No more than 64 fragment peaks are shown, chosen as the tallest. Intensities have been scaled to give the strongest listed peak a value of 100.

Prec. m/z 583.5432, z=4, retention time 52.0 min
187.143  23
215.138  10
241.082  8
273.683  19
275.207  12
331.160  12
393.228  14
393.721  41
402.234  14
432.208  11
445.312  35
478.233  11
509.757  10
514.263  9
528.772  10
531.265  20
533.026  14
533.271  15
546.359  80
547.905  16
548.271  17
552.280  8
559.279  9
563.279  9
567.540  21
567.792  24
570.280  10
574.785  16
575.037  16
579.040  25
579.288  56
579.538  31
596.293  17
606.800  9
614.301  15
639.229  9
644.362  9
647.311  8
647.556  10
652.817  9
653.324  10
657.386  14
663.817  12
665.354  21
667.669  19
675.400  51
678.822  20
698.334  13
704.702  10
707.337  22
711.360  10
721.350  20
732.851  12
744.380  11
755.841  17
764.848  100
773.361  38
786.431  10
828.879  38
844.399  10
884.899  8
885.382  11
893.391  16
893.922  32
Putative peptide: SDKTLVM[+15.9949]VHAEEGDQETGLKK
Match confidence: secure, 99%
Other contenders: n/a
Chemical formula: C97H163N27O37S; Calculated monoisotopic mass: 2330.1424 Da; Precursor mass error: +0.6 ppm; Explained intensity: 70%; Cleavages seen: 15 of 20; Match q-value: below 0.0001; Protein: Bacterial transferase hexapeptide repeat protein (CLOSTASPAR_02667, C0D085); Residues: 148-168; Organism: [Clostridium] asparagiforme; Observed mass: 2330.144 Da
Peak identities:
187.143  23 "int TL-CO"
215.138  10 "int TL"
241.082  8 "unknown"
273.683  19 "y5++"
275.207  12 "y2+"
331.160  12 "b3+"
393.228  14 "y7-H2O++"
393.721  41 "y7-NH3++"
402.234  14 "y7++"
432.208  11 "b4+"
445.312  35 "y4+"
478.233  11 "unknown"
509.757  10 "unknown"
514.263  9 "b9++"
528.772  10 "unknown"
531.265  20 "unknown"
533.026  14 "y19++++"
533.271  15 "unknown"
546.359  80 "y5+"
547.905  16 "unknown"
548.271  17 "unknown"
552.280  8 "unknown"
559.279  9 "unknown"
563.279  9 "unknown"
567.540  21 "precursor-CH4SO++++"
567.792  24 "precursor-CH4SO++++ 13C"
570.280  10 "unknown"
574.785  16 "unknown"
575.037  16 "unknown"
579.040  25 "precursor-H2O++++"
579.288  56 "precursor-NH3++++"
579.538  31 "precursor-NH3++++ 13C"
596.293  17 "y16+++"
606.800  9 "unknown"
614.301  15 "b11++"
639.229  9 "unknown"
644.362  9 "b6+"
647.311  8 "unknown"
647.556  10 "unknown"
652.817  9 "y12++"
653.324  10 "y12++ 13C"
657.386  14 "y6-H2O+"
663.817  12 "unknown"
665.354  21 "unknown"
667.669  19 "y18+++"
675.400  51 "y6+"
678.822  20 "b12++"
698.334  13 "b13-H2O++"
704.702  10 "unknown"
707.337  22 "b13++"
711.360  10 "unknown"
721.350  20 "y13++"
732.851  12 "unknown"
744.380  11 "unknown"
755.841  17 "b14-H2O++"
764.848  100 "b14++"
773.361  38 "unknown"
786.431  10 "y7-NH3+"
828.879  38 "b15++"
844.399  10 "y15++"
884.899  8 "unknown"
885.382  11 "unknown"
893.391  16 "b16++"
893.922  32 "unknown"

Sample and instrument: Recorded for this sample: material: cell lysate; treatment: vehicle (DMSO); time: 4 h. Protease: trypsin. Measured on Orbitrap Fusion.